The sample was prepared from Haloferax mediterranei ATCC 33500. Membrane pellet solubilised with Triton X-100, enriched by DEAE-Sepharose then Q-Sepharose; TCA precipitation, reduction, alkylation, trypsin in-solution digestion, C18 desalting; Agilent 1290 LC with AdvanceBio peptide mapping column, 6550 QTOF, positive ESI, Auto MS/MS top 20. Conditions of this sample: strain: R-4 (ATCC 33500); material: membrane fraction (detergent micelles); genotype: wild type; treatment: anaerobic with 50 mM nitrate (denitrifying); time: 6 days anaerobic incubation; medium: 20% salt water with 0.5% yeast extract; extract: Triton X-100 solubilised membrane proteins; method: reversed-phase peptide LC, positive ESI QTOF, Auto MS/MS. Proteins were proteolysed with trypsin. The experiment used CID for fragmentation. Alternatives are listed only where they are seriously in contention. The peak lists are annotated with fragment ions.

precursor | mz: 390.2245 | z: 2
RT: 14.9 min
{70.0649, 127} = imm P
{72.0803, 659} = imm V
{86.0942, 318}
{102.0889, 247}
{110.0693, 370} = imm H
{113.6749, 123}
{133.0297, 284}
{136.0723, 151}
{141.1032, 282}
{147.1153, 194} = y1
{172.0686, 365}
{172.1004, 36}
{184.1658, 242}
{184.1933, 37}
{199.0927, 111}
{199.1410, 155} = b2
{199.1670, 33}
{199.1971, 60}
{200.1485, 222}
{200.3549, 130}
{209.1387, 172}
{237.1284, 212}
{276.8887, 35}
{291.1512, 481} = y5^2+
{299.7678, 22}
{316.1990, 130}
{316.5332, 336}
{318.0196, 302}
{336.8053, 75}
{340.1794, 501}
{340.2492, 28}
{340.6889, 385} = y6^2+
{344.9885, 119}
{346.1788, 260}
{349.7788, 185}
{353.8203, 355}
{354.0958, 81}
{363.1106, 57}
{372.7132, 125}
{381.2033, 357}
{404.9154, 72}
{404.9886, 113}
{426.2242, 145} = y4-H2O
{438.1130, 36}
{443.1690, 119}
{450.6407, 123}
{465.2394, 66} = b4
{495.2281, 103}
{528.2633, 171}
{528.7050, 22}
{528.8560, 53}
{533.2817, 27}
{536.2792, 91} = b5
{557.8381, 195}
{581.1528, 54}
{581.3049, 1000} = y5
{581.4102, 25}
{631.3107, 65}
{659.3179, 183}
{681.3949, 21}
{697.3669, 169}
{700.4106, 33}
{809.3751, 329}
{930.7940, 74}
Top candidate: VVHEAPK (85%)
Mods: none; Calculated monoisotopic mass: 778.4337 Da; Precursor mass error: +0.9 ppm; Intensity explained: 31%; Cleavages seen: 5 of 6; Peptide ends: one end was not made by the enzyme; Order not shown by the fragments: H3-E4